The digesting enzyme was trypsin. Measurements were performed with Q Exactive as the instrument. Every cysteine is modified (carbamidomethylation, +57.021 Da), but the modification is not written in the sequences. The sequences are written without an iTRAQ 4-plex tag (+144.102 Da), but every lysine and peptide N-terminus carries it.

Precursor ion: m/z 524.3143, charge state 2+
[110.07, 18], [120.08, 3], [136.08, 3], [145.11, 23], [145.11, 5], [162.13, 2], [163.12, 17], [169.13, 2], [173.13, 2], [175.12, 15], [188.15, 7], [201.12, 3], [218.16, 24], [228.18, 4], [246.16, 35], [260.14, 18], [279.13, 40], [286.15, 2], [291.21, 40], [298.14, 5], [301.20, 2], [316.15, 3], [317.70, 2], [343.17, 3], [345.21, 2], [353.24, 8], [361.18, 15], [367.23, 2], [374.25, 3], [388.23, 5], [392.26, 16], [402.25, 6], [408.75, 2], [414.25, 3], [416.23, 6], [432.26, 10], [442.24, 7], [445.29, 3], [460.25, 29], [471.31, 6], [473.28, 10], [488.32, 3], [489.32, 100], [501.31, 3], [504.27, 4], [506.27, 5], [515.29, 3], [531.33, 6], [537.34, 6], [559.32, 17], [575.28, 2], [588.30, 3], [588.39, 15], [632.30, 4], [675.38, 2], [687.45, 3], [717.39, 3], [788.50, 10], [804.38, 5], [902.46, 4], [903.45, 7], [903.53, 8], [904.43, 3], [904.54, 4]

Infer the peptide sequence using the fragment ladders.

With a charge of 2+, the precursor at m/z 524.3143 amounts to 1046.614 Da as a neutral molecule.

y series | from C-terminus | start H2O + H+ (19.018):
y1 291.21: +272.19 = K(+144.10)
y2 392.26: +101.05 = T
y3 489.32: +97.06 = P
y4 588.39: +99.07 = V
y5 687.45: +99.06 = V
y6 788.50: +101.05 = T
What remains between the final y ion and the whole peptide (MH+)? 259.12 = tentatively D, after taking off the terminal +144.10

b ladder as read from the N-terminus, with a proton (1.007) as the base:
b1 260.14: +259.13 = tentatively D, after taking off the terminal +144.10
b2 361.18: +101.04 = T
b3 460.25: +99.07 = V
b4 559.32: +99.07 = V
Delta (MH+ - H2O - last b): 470.29 = residues not identified by this step

So far the sequence reads <259.13>TVVPTK, with masses in place of the unread parts.

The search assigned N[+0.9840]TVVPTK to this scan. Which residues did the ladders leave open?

259.13 = [+144.1021]-N[+0.9840] (calculated 259.129)
Calculated mass 1046.622 Da; observed 1046.614 Da.

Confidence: 90%
Annotated peaks:
291.21  y1
392.26  y2
489.32  y3
588.39  y4
687.45  y5
788.50  y6
260.14  b1
361.18  b2
460.25  b3
559.32  b4
374.25  y2-H2O
471.31  y3-H2O
343.17  b2-H2O
442.24  b3-H2O
432.26  a3
531.33  a4
173.13  TV-CO internal
201.12  TV internal
145.11  tag ion